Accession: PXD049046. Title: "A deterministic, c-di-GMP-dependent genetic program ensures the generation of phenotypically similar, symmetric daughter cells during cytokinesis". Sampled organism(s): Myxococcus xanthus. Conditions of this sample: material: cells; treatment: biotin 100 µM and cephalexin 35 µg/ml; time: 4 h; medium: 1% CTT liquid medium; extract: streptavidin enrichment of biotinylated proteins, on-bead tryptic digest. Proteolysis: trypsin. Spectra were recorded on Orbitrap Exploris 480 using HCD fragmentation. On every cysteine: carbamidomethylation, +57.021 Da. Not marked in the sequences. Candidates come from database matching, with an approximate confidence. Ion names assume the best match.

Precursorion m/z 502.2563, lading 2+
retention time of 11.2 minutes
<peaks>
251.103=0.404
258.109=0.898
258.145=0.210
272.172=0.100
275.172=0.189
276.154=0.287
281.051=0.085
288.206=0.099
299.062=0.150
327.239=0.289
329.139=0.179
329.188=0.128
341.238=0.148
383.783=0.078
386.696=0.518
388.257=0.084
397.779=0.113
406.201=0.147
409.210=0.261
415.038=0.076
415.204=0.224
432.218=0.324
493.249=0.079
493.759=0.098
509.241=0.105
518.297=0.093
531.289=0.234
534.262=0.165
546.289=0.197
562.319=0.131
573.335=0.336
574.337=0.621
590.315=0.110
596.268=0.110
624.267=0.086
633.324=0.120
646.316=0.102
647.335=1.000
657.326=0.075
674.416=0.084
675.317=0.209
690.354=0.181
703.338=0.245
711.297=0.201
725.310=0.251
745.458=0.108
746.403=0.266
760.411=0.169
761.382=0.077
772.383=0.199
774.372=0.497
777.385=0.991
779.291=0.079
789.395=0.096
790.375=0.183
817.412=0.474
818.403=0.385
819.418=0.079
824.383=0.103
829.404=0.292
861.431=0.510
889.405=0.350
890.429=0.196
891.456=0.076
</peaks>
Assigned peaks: 275.172 y3 +AGK, 388.257 y4 +I, 590.315 y6 +SD, 647.335 y7 +G, 746.403 y8 +V, 861.431 y9 +D, 258.109 b3 +AAD, 258.145 y3-NH3, 493.249 precursor-H2O++
Interpretation: AADVGSDIAGK (confident, 99%)
PTMs: none
Precursor error: -0.1 ppm
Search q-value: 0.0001
Protein match: Putative K(+)-stimulated pyrophosphate-energized sodium pump (hppA, Q1DBQ0)
Protein's organism: Myxococcus xanthus
Measured neutral mass: 1002.498 Da
Residues the ladder does not order: S6-D7, A9-K11